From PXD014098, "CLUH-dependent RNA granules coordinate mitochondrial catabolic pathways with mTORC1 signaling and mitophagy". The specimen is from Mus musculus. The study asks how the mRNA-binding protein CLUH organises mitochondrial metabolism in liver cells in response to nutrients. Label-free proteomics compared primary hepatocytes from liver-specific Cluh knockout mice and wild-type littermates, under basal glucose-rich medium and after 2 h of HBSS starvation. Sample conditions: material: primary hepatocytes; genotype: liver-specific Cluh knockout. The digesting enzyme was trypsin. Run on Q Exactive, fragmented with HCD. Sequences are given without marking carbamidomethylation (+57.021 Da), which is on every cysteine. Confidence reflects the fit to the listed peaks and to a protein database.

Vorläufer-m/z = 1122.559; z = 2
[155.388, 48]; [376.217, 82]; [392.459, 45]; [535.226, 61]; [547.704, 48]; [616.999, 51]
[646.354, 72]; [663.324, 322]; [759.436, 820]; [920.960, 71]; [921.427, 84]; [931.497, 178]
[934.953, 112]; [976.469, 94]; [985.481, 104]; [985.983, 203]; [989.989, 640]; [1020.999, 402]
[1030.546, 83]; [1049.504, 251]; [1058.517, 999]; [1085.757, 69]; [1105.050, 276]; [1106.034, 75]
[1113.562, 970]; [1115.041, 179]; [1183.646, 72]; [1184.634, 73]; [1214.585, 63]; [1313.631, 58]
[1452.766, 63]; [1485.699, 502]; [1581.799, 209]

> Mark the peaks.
{"y4": 376.217, "y7": 646.354, "y8": 759.436, "y10": 931.497, "y11": 1030.546, "y14": 1452.766, "y15": 1581.799, "y20(2+)": 989.989, "y21(2+)": 1058.517, "b7": 663.324, "b11": 1214.585, "b12": 1313.631, "b14": 1485.699, "b18(2+)": 934.953, "b19(2+)": 985.481, "b20(2+)": 1020.999, "b21(2+)": 1049.504, "b19-H2O(2+)": 976.469, "precursor-H2O(2+)": 1113.562, "b19(2+) iso1": 985.983}

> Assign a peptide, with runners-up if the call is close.
KHGGPADEERHVGDLGNVTAGK 99%